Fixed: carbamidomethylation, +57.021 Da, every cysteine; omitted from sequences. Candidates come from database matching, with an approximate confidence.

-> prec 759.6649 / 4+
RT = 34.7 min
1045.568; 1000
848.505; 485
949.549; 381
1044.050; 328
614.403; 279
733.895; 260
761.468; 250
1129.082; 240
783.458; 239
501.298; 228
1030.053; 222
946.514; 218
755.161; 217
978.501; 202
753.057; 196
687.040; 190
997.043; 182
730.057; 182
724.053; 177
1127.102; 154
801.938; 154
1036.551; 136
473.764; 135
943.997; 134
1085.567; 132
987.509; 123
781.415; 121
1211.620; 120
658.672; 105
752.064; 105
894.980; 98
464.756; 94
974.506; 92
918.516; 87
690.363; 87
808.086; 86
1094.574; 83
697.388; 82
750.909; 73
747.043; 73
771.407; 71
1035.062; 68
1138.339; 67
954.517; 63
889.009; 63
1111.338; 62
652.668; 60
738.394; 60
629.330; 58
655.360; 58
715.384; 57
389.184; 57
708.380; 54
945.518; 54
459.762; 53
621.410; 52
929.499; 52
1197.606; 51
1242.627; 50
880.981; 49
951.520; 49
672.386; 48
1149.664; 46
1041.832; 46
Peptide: NSSRPIKYPSEKRDVESLTSFLNLVR
Confidence in the match: high, 99%
Mass error: +3.5 ppm
Intensity explained: 68%
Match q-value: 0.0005
Measured neutral mass: 3034.630 Da
Order not shown by the fragments: N1-S2, S3-I6, S10-E11, K12-E16, L22-V25
Assignments: {"1045.568": "y18 2+", "848.505": "y7", "949.549": "y8", "1044.050": "b18 2+", "614.403": "y5", "761.468": "y6", "1129.082": "b20-H2O 2+", "783.458": "b7", "946.514": "b8", "755.161": "parent-H2O 4+", "978.501": "b17-H2O 2+", "997.043": "y17 2+", "730.057": "b19 3+", "1127.102": "y19 2+", "1036.551": "y18-H2O 2+", "473.764": "b8 2+", "943.997": "b16 2+", "1085.567": "b19-H2O 2+", "987.509": "b17 2+", "1211.620": "b21 2+", "658.672": "b17 3+", "464.756": "b8-H2O 2+", "918.516": "a8", "808.086": "b21 3+", "1094.574": "b19 2+", "697.388": "y18 3+", "1035.062": "b18-H2O 2+", "954.517": "b25 3+", "889.009": "y15 2+", "738.394": "y13-NH3 2+", "655.360": "b6", "945.518": "y24 3+", "929.499": "b8-NH3", "1242.627": "b11-NH3", "1149.664": "y10"}

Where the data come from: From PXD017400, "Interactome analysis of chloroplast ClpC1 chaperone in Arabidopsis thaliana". Species sampled: Arabidopsis thaliana. Recorded for this sample: material: rosette leaf, StrepTactin affinity eluate. Protease used: trypsin. Instrument: Q Exactive.